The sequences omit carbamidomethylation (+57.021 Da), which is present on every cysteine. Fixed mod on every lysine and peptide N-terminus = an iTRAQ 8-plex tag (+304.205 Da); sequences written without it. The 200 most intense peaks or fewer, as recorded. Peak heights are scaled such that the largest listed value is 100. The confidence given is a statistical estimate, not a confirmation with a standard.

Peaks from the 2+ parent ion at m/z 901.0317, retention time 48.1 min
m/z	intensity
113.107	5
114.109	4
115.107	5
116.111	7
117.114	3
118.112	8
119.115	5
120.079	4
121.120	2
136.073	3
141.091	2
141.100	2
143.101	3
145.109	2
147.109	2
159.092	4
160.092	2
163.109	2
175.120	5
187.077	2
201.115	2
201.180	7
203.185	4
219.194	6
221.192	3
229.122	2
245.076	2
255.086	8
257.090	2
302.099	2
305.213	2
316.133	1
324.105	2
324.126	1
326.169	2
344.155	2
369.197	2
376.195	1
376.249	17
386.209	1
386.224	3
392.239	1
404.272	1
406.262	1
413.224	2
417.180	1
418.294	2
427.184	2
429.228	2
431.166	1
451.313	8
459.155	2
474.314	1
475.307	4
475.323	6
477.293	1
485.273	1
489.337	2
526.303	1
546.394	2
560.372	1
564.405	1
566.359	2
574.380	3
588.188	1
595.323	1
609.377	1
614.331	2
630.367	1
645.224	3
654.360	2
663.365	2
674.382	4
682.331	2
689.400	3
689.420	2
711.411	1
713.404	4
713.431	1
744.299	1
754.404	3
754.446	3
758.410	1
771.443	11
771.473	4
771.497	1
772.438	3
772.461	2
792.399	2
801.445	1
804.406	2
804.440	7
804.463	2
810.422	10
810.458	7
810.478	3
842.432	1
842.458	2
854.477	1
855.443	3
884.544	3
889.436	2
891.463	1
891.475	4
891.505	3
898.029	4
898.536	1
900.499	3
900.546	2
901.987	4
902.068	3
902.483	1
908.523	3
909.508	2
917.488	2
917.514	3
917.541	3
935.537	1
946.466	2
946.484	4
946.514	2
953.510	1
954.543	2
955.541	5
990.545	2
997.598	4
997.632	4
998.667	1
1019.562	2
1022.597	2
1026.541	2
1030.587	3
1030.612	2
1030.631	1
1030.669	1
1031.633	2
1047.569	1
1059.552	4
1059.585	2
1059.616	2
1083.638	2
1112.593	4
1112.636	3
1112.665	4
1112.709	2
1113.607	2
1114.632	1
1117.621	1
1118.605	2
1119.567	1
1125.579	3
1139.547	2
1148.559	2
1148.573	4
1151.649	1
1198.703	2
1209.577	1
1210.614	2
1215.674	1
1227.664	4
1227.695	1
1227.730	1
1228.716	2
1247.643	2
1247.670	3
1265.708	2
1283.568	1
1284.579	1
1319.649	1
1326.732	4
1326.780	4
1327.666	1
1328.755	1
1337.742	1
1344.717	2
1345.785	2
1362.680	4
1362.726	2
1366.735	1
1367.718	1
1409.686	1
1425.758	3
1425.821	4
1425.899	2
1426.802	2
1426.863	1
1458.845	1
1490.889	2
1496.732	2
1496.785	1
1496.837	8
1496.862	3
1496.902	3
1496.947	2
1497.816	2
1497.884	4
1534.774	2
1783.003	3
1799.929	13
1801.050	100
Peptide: AVVDDILPPAFLAR
Confidence: 0.99
Mods: only the fixed ones
Chemical formula: C77[13C]7H137N20[15N]O22
Theoretical neutral mass: 1800.0452 Da
Share of listed intensity explained: 36%
Bond coverage: 8 of 13
Precursor neutral mass: 1800.049 Da
Stretches of unproven order: P8-A13
Peak labels: 175.120 y1, 771.443 y7, 386.224 y7^2, 884.544 y8, 997.632 y9, 1112.636 y10, 1227.664 y11, 614.331 y11^2, 1326.732 y12, 1425.821 y13, 713.404 y13^2, 376.249 b1, 475.323 b2, 574.380 b3, 689.420 b4, 804.440 b5, 917.514 b6, 1030.612 b7, 546.394 a3, 1801.050 precursor, 305.213 tag ion, 113.107 reporter, 114.109 reporter, 115.107 reporter, 116.111 reporter, 117.114 reporter, 118.112 reporter, 119.115 reporter, 121.120 reporter
Likely also present: AIASQQSGAFTWEIVPVEVPGGR/3 at m/z 901.82, with 489.337 b2, 560.372 b3, 909.508 y9, 990.545 b7, 1022.597 y10, 1047.569 b8, 1118.605 b9

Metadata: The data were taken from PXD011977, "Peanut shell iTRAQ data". The sample was obtained from Arachis hypogaea. For digestion, trypsin was used. The data come from TripleTOF 5600.